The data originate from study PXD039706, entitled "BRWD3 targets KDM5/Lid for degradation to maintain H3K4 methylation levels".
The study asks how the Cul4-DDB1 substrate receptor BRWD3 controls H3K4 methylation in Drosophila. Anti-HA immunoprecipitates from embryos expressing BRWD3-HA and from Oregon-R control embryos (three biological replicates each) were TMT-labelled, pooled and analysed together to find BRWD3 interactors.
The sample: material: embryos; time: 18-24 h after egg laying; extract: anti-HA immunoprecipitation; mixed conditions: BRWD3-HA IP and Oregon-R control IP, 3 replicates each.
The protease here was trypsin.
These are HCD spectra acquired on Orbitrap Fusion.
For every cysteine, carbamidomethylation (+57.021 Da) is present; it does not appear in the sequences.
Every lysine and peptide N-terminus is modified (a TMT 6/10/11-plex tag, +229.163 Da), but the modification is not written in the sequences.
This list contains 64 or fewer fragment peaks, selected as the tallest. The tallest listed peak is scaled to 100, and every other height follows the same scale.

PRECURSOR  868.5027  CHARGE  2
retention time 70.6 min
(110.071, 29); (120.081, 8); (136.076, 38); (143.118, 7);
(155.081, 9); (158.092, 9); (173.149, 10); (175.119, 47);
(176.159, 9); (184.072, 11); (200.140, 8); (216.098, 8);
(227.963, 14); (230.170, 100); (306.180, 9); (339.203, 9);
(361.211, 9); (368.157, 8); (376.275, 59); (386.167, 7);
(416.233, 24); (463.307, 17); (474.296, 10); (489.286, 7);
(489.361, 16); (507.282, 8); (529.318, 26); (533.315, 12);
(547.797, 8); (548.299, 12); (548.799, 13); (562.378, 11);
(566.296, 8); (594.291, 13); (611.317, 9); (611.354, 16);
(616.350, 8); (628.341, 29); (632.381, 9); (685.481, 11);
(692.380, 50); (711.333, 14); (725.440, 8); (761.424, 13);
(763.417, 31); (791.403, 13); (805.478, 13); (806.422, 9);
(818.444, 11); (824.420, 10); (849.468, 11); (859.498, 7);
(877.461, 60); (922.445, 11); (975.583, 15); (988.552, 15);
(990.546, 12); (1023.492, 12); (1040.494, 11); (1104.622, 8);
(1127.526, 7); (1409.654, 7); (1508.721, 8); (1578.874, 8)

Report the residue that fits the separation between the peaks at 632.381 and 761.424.
The gap is 129.043, which matches glutamate (E), residue mass 129.043.

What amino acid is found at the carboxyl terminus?
Lysine, written K.

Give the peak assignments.
230.17 (whole tag), 376.28 (y1), 463.31 (y2), 533.32 (b3), 562.38 (y3), 632.38 (b4), 761.42 (b5), 805.48 (y5), 818.44 (b6), 859.50 (precursor-H2O 2+), 975.58 (y7), 988.55 (b8), 1104.62 (y8)

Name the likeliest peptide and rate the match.
TTTVEGLGWVSK, probability 0.99

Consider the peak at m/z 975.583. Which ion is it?
That's y7 at m/z 975.583, in other words the last 7 residues (GLGWVSK), charge 1+.